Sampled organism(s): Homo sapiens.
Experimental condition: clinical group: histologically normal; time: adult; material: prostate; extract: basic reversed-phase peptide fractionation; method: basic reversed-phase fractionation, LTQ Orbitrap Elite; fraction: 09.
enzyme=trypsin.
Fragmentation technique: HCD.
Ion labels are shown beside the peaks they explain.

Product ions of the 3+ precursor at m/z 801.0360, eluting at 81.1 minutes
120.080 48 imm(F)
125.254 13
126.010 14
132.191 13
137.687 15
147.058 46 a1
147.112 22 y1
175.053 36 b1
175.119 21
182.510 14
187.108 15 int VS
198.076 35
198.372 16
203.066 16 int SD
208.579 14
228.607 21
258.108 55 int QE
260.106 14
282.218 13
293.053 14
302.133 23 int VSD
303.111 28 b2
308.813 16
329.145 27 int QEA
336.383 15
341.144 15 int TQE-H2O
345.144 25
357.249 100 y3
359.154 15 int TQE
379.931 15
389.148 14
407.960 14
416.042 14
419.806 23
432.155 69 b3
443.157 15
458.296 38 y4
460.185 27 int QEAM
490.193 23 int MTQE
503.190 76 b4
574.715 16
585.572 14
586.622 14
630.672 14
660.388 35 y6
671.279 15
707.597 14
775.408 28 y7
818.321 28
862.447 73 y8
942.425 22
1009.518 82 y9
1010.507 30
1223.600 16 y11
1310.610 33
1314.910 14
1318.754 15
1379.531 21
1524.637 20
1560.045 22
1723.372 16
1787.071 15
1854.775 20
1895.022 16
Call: [Carbamyl]-MQEAMTQEVSDVFSDTTTPIK (confidence 99%)
Modified residues: carbamylation on the N-terminus; Elemental formula: C100H161N25O39S2; Monoisotopic mass: 2400.0825 Da; Precursor error: +1.5 ppm; Intensity explained: 56%; Source protein: Vinculin (VCL, P18206); Residues: 587-607